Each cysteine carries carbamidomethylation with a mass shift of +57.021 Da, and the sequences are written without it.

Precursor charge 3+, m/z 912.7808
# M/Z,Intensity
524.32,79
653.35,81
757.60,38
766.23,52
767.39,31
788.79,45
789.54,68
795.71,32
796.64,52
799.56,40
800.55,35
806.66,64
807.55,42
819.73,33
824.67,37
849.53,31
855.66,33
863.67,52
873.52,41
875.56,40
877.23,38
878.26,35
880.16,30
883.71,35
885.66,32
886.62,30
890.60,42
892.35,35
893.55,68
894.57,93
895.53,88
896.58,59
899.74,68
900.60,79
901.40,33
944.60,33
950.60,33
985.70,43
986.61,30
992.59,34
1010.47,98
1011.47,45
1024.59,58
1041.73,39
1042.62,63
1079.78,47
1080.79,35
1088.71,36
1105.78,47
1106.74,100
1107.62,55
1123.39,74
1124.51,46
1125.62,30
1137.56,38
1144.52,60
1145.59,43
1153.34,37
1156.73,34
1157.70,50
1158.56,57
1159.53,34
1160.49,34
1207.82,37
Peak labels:
y4 524.32
y5 653.35
y6 766.23
y6 isotope 767.39
y14^2 824.67
y15-H2O^2 880.16
y8 1010.47
y8 isotope 1011.47
b18^2 1042.62
y9 1123.39
y9 isotope 1124.51
b20^2 1157.70
Peptide call: AH[Oxidation]YVLM[Oxidation]NVEAPQEVIDELETTFR
Reliability: very low
Also possible: AHYVLM[Oxidation]NVEAP[Oxidation]QEVIDELETTFR [very low]
Observed mass: 2735.321 Da

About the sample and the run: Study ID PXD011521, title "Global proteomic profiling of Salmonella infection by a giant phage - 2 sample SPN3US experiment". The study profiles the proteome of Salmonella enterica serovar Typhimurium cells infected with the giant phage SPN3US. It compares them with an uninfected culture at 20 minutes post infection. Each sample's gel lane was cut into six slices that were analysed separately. Digestion: trypsin. The mass spectrometer was LTQ Orbitrap Velos. Low-resolution MS/MS; allow 0.5 m/z on fragment masses.